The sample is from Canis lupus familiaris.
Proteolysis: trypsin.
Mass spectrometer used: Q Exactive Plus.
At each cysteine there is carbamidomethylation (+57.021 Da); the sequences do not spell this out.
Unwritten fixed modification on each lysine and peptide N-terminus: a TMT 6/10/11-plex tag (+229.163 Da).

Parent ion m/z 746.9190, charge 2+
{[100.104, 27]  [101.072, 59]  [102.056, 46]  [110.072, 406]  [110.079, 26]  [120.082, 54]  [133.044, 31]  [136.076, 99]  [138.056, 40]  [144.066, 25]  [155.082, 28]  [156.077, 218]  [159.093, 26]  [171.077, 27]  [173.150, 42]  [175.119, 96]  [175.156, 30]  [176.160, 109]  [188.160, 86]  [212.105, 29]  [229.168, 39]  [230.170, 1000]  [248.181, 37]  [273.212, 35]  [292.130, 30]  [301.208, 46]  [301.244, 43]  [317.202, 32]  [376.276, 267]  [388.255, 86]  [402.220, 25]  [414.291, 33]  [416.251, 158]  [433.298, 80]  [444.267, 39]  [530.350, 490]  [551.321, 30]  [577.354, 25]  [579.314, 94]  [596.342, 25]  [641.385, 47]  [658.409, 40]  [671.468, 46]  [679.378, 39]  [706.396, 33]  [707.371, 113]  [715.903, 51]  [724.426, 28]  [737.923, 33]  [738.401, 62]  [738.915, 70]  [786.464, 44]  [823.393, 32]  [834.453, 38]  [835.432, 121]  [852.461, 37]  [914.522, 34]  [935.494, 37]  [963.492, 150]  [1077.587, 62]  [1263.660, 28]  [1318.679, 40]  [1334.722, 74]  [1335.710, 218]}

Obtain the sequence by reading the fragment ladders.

The 2+ precursor at m/z 746.9190 corresponds to a neutral mass of 1491.823 Da.

For the y series, read from the C-terminus and start from water plus a proton (19.018):
y1 376.276: +357.258 = K(+229.16)
y2 433.298: +57.022 = G
y3 530.350: +97.052 = P
y4 658.409: +128.059 = Q
y5 786.464: +128.055 = Q
y6 914.522: +128.058 = Q
y7 1077.587: +163.065 = Y
From the final y ion to the whole peptide (MH+): 415.24 = W with the terminal +229.16

The b ions, taken from the N-terminus, build up from a proton (1.007):
b1 416.251: +415.244 = W with the terminal +229.16
b2 579.314: +163.063 = Y
b3 707.371: +128.057 = Q
b4 835.432: +128.061 = Q
b5 963.492: +128.060 = Q
End of the b ladder to MH+ - H2O: 511.33 = unidentified residues

The peptide comes out as WYQQQPGK, calculated mass 1491.824 Da.

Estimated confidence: firm, 99%
Peak labels: 230.17 = tag ion | 530.35 = y3 | 376.28 = y1 | 416.25 = b1 | 963.49 = b5 | 835.43 = b4 | 707.37 = b3 | 136.08 = imm Y | 579.31 = b2 | 388.26 = a1 | 433.30 = y2 | 738.40 = precursor-NH3^2 | 1077.59 = y7 | 101.07 = imm Q | 641.39 = y4-NH3 | 786.46 = y5 | 658.41 = y4 | 679.38 = a3 | 935.49 = a5 | 914.52 = y6 | 737.92 = precursor-H2O^2 | 551.32 = a2 | 159.09 = imm W